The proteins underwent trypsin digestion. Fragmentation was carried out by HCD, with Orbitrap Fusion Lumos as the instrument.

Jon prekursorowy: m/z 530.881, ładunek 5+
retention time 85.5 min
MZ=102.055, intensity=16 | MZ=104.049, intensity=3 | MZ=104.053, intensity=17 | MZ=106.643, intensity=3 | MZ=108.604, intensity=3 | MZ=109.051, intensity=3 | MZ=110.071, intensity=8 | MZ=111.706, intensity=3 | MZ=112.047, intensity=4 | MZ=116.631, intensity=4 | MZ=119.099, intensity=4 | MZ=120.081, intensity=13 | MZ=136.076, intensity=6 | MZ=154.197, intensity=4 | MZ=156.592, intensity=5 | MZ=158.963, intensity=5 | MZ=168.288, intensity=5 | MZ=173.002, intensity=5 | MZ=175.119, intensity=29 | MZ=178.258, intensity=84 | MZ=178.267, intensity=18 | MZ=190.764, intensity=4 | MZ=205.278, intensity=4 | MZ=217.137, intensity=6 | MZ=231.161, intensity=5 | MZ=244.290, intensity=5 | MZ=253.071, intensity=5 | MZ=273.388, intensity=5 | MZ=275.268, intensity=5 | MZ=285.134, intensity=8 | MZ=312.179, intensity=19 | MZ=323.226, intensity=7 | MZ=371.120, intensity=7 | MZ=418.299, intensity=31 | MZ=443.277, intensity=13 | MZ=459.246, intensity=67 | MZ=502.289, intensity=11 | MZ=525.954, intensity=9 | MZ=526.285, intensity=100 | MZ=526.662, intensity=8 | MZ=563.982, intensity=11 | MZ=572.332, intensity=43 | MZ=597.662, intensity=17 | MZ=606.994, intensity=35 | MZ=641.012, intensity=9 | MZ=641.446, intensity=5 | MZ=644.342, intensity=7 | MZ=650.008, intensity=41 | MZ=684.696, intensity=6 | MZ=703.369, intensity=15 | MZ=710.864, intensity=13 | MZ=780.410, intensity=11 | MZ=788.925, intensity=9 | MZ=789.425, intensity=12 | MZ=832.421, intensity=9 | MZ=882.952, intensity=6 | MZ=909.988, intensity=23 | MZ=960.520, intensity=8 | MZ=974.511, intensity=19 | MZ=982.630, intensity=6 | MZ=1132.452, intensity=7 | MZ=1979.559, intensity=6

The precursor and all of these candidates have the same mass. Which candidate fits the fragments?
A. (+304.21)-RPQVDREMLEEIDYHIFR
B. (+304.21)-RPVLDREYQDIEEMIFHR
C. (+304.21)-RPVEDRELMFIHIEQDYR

B

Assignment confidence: 0.99
Fragment ions:
ion	m/z
imm(E)	102.055
imm(M)	104.053
imm(H)	110.071
imm(F)	120.081
imm(Y)	136.076
y2^2	156.592
y1	175.119
b1^2	231.161
FH internal	285.134
y2	312.179
b5^2	443.277
y3	459.246
b10^3	526.285
b11^3	563.982
y4	572.332
b12^3	606.994
b13^3	650.008
y5	703.369
b16^3	780.410
b10^2	788.925
b10^2 isotope	789.425
y6	832.421
b12^2	909.988
b13^2	974.511